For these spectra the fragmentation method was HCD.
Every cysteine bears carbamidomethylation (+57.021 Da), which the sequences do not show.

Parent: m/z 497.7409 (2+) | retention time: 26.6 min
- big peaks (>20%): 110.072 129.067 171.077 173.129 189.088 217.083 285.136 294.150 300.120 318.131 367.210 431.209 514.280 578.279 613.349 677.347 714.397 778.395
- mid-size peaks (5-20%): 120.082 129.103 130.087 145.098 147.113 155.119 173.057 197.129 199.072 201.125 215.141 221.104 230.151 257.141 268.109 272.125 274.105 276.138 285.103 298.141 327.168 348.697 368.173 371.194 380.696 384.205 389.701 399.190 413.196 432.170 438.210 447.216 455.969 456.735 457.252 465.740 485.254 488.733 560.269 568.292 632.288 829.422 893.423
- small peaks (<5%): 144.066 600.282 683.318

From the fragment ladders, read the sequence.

The neutral mass is 993.467 Da for the 2+ precursor at m/z 497.7409.

Reading from the C-terminal end, the y series starts at water plus a proton (19.018):
y1 147.113: +128.095 = K
y2 294.150: +147.037 = M(+15.99)
y3 431.209: +137.059 = H
y4 578.279: +147.070 = F
y5 677.347: +99.068 = V
y6 778.395: +101.048 = T
y7 893.423: +115.028 = D
From the last y ion to the intact peptide (MH+): 101.05 = T

For the b series, read from the N-terminus and start from a proton (1.007):
b2 217.083: +216.076 = a gap (could be D + T, or E + S, in either order)
b3 318.131: +101.048 = T

Matched to TDTVFHM(ox)K, 993.459 Da calc.

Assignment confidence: high
Ions assigned: {"b2": 217.08, "y4": 578.28, "y4-CH4SO": 514.28, "a2": 189.09, "y6-CH4SO": 714.40, "y2": 294.15, "y6": 778.40, "y3": 431.21, "b3-H2O": 300.12, "TV-CO internal": 173.13, "b3": 318.13, "y5": 677.35, "y3-CH4SO": 367.21, "FH internal": 285.14, "y5-CH4SO": 613.35, "H immonium": 110.07, "y6^2": 389.70, "y1-H2O": 129.10, "y2-CH4SO": 230.15, "y7-CH4SO": 829.42, "TVFH internal": 485.25, "b4-H2O": 399.19, "y7": 893.42, "parent-H2O^2": 488.73, "TV internal": 201.13, "VFH internal": 384.21, "y7^2": 447.22, "y6-H2O^2": 380.70, "F immonium": 120.08, "y1": 147.11, "HM(ox) internal": 285.10, "FH-CO internal": 257.14, "parent-CH4SO^2": 465.74, "FHM(ox) internal": 432.17, "b2-H2O": 199.07, "y1-NH3": 130.09, "y4-H2O": 560.27, "y2-H2O": 276.14, "y7-H2O^2": 438.21, "y3-H2O": 413.20, "b6-H2O": 683.32}